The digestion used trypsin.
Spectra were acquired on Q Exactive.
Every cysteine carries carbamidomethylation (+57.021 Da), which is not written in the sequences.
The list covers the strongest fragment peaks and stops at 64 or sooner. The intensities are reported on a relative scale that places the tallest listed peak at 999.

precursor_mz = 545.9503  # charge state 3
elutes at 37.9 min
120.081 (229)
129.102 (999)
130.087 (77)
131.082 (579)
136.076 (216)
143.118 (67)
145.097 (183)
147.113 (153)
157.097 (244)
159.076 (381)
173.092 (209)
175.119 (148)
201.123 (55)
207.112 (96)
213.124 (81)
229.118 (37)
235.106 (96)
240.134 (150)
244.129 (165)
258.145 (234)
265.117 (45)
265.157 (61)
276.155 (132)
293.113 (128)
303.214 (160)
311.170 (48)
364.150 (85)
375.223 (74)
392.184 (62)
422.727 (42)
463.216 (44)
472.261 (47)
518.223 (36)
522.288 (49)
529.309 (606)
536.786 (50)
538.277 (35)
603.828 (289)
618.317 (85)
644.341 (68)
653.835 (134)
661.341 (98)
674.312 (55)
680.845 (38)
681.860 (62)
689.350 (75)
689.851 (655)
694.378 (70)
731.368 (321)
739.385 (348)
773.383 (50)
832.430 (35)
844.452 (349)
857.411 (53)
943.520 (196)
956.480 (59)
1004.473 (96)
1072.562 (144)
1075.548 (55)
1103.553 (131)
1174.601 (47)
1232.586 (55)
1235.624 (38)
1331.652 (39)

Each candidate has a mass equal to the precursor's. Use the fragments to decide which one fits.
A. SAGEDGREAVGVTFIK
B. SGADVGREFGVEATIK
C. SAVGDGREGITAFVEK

C; SAVGDGREGITAFVEK.

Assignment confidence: 0.99
Fragment matches: [(120.081, "imm. F"), (129.102, "y1-H2O"), (130.087, "y1-NH3"), (131.082, "a2"), (147.113, "y1"), (159.076, "b2"), (240.134, "b3-H2O"), (258.145, "b3"), (276.155, "y2"), (375.223, "y3"), (522.288, "y4"), (603.828, "y11 2+"), (661.341, "y12 2+"), (680.845, "b14 2+"), (689.851, "y13 2+"), (694.378, "y6"), (739.385, "y14 2+")]
Apparently also in the isolation window: GVTAAYEVLSDPEKR [z=3] - b2 157.097, y1 175.119, y2 303.214, y4 529.309, y6 731.368, y7 844.452, y8 943.520, y9 1072.562, y10 1235.624